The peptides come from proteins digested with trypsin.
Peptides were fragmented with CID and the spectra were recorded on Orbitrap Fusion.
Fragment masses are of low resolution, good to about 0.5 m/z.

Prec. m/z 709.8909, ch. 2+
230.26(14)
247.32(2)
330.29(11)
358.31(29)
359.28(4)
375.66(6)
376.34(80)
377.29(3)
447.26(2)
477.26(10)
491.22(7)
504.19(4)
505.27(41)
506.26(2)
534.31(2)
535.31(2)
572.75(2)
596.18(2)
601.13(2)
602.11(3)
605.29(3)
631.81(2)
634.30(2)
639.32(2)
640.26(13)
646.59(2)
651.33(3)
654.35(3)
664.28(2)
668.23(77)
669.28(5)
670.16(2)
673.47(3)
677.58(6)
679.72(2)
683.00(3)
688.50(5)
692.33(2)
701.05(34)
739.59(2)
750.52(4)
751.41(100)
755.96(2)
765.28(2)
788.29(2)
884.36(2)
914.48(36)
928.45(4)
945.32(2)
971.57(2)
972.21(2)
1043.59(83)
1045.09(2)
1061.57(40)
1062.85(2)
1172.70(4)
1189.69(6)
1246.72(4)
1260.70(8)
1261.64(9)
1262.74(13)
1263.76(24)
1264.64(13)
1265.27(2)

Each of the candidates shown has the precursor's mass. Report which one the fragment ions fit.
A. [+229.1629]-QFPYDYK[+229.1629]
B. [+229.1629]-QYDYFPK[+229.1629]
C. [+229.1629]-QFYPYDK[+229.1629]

Which one? C, [+229.1629]-QFYPYDK[+229.1629]. Looking at matched b and y ions, we get 9 for A, 4 for B and 12 for C.

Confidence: firm
Identified fragments:
y2 491.22
y3 654.35
y4 751.41
y5 914.48
y6 1061.57
b2 505.27
b3 668.23
b5 928.45
b6 1043.59
b3-NH3 651.33
a1 330.29
a2 477.26
a3 640.26
b1 or y1-H2O 358.31
y1 or y4^2+ 376.34
parent-H2O^2+ 701.05
b2 iso1 506.26
b3 iso1 669.28